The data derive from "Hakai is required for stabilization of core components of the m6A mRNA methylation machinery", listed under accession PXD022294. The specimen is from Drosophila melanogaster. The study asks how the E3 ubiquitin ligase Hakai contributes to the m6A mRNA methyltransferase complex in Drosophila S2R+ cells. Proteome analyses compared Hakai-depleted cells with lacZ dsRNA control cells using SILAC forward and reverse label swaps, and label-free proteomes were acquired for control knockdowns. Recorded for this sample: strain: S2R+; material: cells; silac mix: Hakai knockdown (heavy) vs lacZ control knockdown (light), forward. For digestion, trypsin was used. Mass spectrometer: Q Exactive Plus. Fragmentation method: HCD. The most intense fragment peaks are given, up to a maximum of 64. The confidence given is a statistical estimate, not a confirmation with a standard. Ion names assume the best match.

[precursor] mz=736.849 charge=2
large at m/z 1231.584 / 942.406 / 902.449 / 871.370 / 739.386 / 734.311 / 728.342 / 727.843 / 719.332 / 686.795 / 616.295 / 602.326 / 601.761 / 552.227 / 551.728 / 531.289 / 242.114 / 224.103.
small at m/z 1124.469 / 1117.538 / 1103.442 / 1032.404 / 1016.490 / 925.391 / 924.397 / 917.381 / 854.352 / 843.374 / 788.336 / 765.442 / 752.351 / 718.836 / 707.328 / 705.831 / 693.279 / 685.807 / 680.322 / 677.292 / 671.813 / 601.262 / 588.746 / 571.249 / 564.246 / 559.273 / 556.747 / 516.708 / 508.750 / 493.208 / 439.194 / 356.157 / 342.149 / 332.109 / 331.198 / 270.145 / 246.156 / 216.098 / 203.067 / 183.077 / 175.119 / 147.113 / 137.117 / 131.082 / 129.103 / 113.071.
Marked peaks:
mz,ion
175.119,y1 +R
246.156,y2 +A
531.289,y5 +PTS
602.326,y6 +A
739.386,y7 +H
902.449,y8 +Y
1016.490,y9 +N
508.750,y9++
1117.538,y10 +T
559.273,y10++
1231.584,y11 +N
616.295,y11++
680.322,y12++ +Q
242.114,b2 +[Acetyl]-AQ
356.157,b3 +N
571.249,b5 +TN
734.311,b6 +Y
871.370,b7 +H
942.406,b8 +A
671.813,y12-NH3++
224.103,b2-H2O
439.194,b4-H2O
854.352,b7-NH3
924.397,b8-H2O
843.374,a7
727.843,precursor-H2O++
728.342,precursor-NH3++
216.098,internal-NT
270.145,internal-APT
493.208,internal-NTNY
First choice: [Acetyl]-AQNTNYHAPTSAR
Estimated confidence: 85%
Next best: something else 15%
Mods: acetylation on the N-terminus | Theoretical neutral mass: 1471.6804 Da | Share of listed intensity explained: 64% | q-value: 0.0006 | Protein match: Protein ROP (Rop, Q07327) | Measured neutral mass: 1471.683 Da | Residues the ladder does not order: P9-S11